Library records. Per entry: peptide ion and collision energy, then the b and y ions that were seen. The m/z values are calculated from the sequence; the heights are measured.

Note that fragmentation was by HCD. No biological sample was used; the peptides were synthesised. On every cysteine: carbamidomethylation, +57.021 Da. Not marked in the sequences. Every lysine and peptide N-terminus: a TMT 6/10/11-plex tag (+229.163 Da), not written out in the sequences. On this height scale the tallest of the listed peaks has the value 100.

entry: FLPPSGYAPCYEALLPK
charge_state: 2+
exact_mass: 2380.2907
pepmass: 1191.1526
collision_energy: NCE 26
mz: [376.276,377.239,473.328,490.323,586.413,587.375,699.497,770.534,771.460,828.482,899.576,946.495,991.545,1003.037,1062.582,1319.723,1390.760,1795.893,1891.983,1908.977]
RelativeIntensity: [2,20,100,81,15,5,4,4,3,2,1,62,7,8,21,10,2,3,7,5]
ann: ["y1","b1","y2","b2","y3","b3","y4","y5","b5","b6","y6","y15++","b7","y16++","b8","y9","y10","b14","y15","b15"]

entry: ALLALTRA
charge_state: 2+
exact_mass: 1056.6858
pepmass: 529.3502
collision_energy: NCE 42
mz: [246.156,301.207,347.204,414.291,460.288,484.826,527.375,531.325,598.413,644.409,711.497,757.493,812.544]
RelativeIntensity: [7,41,6,49,9,10,66,14,100,15,29,21,9]
ann: ["y2","b1","y3","b2","y4","b7++","b3","y5","b4","y6","b5","y7","b6"]

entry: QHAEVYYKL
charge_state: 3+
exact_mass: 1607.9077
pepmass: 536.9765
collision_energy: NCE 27
mz: [132.102,248.147,283.666,326.715,348.187,358.229,397.722,408.247,457.781,479.253,489.360,495.288,560.785,566.325,652.423,695.367,794.436,815.486,914.555,957.499,1043.597]
RelativeIntensity: [2,12,17,2,98,2,100,5,1,33,40,14,5,6,44,10,10,33,9,3,3]
ann: ["y1","b2++","b3++","y3++","b4++","b1","b5++","y4++","y5++","b6++","y2","b2","b7++","b3","y3","b4","b5","y4","y5","b6","y6"]